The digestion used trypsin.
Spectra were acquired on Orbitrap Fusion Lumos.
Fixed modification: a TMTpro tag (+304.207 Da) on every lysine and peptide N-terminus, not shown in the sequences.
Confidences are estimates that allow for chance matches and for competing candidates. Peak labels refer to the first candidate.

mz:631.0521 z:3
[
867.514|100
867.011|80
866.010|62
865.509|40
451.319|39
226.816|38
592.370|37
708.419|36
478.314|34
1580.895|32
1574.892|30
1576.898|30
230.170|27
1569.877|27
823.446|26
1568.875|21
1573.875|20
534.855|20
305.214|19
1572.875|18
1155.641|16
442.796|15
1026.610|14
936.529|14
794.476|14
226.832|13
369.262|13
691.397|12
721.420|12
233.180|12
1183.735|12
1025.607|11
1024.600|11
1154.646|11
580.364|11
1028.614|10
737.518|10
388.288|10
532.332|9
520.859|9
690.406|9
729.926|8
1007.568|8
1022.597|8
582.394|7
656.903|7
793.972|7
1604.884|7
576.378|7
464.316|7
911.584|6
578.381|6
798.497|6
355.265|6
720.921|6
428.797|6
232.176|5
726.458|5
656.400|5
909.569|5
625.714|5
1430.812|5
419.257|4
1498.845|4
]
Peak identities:
- y1, 451.319
- y2, 580.364
- y3, 708.419
- y4, 823.446
- y5, 936.529
- y6, 1007.568
- y7, 1154.646
- b1, 737.518
- b1^2, 369.262
- b2^2, 442.796
- b3^2, 478.314
- b4^2, 534.855
- b5, 1183.735
- b5^2, 592.370
- b6^2, 656.400
- b7^2, 720.921
- y3-H2O, 690.406
- y3-NH3, 691.397
- whole tag, 305.214
- b6^2 isotope, 656.903
Candidate: KFAIDQEK (confidence 99%)
Monoisotopic mass: 1890.1396 Da
Precursor error: -2.7 ppm
Bonds covered: 7 of 7
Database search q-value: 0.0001